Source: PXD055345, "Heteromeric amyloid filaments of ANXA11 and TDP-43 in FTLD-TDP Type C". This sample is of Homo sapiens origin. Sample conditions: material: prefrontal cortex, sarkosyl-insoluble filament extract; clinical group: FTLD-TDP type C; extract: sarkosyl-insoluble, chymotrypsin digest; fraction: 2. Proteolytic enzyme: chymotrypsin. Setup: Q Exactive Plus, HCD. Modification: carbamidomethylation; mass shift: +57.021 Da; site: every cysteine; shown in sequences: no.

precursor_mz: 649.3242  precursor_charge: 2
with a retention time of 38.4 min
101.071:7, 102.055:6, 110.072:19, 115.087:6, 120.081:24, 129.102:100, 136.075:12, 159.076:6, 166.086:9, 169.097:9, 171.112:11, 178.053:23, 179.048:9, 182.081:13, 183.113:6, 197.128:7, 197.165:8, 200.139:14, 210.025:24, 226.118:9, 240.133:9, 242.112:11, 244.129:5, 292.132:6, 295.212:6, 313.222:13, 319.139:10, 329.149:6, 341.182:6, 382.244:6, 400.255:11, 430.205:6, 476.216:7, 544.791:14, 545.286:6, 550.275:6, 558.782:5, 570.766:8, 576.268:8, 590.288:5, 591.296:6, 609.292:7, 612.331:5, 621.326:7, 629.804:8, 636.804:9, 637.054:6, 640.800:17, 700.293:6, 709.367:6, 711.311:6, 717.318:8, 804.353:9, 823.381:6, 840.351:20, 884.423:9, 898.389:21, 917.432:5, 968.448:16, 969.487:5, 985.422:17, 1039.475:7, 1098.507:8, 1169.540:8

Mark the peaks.
y1 (182.081), y2 (329.149), y7 (898.389), y8 (985.422), y9 (1098.507), y10 (1169.540), b2 (200.139), b3 (313.222), b4 (400.255), b6 (612.331), b9 (969.487), b10++ (558.782), y10-H2O++ (576.268), b2-NH3 (183.113), b3-H2O (295.212), b4-H2O (382.244), b10-NH3++ (550.275), p-NH3++ (640.800), internal PDK (341.182), internal PDKDNF (717.318), imm. F (120.081), imm. Y (136.075)

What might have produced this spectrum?
KAISPDKDNFY - 99%

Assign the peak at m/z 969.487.
m/z 969.487 is due to b9, that is, the first 9 residues (KAISPDKDN), charge 1+.

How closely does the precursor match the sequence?
We calculate m/z 649.3248, so the error is -0.9 ppm.

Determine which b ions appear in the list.
b2, b3, b4, b6, b9 and b10.